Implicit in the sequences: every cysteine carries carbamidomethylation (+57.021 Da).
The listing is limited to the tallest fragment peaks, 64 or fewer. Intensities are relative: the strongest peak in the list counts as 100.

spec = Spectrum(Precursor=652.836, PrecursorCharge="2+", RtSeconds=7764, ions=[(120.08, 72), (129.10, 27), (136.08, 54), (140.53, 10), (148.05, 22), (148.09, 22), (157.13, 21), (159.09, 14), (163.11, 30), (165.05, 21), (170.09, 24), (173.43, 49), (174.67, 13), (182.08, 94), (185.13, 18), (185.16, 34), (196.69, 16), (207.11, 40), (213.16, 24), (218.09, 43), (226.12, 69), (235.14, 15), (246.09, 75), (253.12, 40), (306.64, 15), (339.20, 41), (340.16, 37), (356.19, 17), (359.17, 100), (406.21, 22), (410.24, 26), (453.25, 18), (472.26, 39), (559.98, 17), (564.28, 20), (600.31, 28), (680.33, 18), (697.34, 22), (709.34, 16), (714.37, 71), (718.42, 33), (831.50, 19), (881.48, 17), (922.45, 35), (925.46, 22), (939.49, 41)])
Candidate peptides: {"NMLLQNPQLAY": "99%"}
Elemental formula: C58H93N15O17S
Share of listed intensity explained: 58%
Precursor neutral mass: 1303.657 Da
Peptide ends: one end was not made by the enzyme
Order taken from the database: N1-M2, P7-Q8
Assignments:
  136.08 Y immonium
  157.13 internal LA-28
  182.08 y(1)
  185.13 internal LA
  218.09 a(2)
  226.12 internal PQ
  246.09 b(2)
  253.12 y(2)
  339.20 internal PQL
  340.16 internal QNP
  356.19 internal LQN
  359.17 b(3)
  410.24 internal PQLA
  453.25 internal LQNP
  472.26 b(4)
  600.31 b(5)
  697.34 b(6)-17
  714.37 b(6)
  922.45 b(8)-17
  939.49 b(8)

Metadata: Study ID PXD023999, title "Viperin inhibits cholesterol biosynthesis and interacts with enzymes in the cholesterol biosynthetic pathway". The sample derives from Homo sapiens. The study asks how the antiviral protein viperin affects cholesterol biosynthesis and which proteins it binds. FLAG-tagged viperin or empty vector was expressed in HEK293T cells, and anti-FLAG immunoprecipitates were analysed by label-free proteomics in triplicate to define the viperin interactome. Sample details: strain: HEK293T; material: cells; genotype: 3x-FLAG empty vector; treatment: anti-FLAG pull-down; extract: anti-FLAG immunoprecipitation. The sample was digested using trypsin. Run on Orbitrap Fusion, fragmented with HCD.